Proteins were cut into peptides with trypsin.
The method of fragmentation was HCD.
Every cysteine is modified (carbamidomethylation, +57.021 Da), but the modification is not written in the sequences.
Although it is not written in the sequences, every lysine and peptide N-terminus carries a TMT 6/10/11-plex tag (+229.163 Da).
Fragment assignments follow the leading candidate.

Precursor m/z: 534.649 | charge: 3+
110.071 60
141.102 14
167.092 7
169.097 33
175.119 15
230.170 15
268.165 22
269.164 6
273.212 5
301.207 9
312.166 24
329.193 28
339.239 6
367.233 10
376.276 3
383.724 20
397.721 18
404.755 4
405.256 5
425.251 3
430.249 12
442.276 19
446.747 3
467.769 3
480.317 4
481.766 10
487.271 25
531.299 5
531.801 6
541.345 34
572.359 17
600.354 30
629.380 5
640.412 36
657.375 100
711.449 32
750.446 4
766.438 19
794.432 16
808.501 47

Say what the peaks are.
y1 +R at 175.119; y3 +PG at 329.193; y4 +L at 442.276; y5 +V at 541.345; y6 +V at 640.412; y7 +A at 711.449; y8 +P at 808.501; y8^2 at 404.755; b1 +A at 301.207; b2 +E at 430.249; b3 +G at 487.271; b4 +L at 600.354; b5 +G at 657.375; b6 +H at 794.432; b6^2 at 397.721; b8^2 +PA at 481.766; b9^2 +V at 531.299; y3-NH3 at 312.166; y4-NH3 at 425.251; a1 at 273.212; a4 at 572.359; a5 at 629.380; a6 at 766.438; PA-CO internal at 141.102; PA internal at 169.097; PAV internal at 268.165; PAVV internal at 367.233; PAVVL internal at 480.317; imm. H at 110.071; tag ion at 230.170; b9^2 M+1 at 531.801

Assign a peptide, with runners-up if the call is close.
AEGLGHPAVVLPGR
Est. probability: 99%

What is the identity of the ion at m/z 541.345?
Ion: y5. m/z: 541.345. Corresponds to the last 5 residues (VLPGR), charge 1+.

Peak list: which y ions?
y1, y3, y4, y5, y6, y7 and y8.

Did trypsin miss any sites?
No site was missed.

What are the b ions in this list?
b1, b2, b3, b4, b5, b6, b8 and b9.